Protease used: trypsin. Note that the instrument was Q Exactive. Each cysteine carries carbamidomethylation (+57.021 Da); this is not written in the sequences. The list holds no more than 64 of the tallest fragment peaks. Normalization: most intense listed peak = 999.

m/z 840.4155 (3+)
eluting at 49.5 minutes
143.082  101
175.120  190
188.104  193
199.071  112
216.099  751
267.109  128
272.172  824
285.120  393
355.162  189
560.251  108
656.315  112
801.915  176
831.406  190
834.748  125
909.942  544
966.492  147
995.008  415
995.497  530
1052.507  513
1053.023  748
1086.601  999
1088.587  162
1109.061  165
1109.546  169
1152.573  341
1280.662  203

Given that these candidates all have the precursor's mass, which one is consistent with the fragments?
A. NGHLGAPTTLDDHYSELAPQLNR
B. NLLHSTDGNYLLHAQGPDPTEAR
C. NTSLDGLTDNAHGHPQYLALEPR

Chosen: C (NTSLDGLTDNAHGHPQYLALEPR). The counts of b and y ions that match are 1 for A, 2 for B and 12 for C.

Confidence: 99%
What each peak is:
mz,ion
175.120,y1
188.104,a2
199.071,b2-NH3
216.099,b2
272.172,y2
285.120,b3-H2O
801.915,y14(2+)
834.748,prec-NH3(3+)
909.942,y16(2+)
966.492,y17(2+)
995.008,y18(2+)
1052.507,y19(2+)
1086.601,y9
1109.061,y20(2+)
1152.573,y21(2+)
1280.662,y11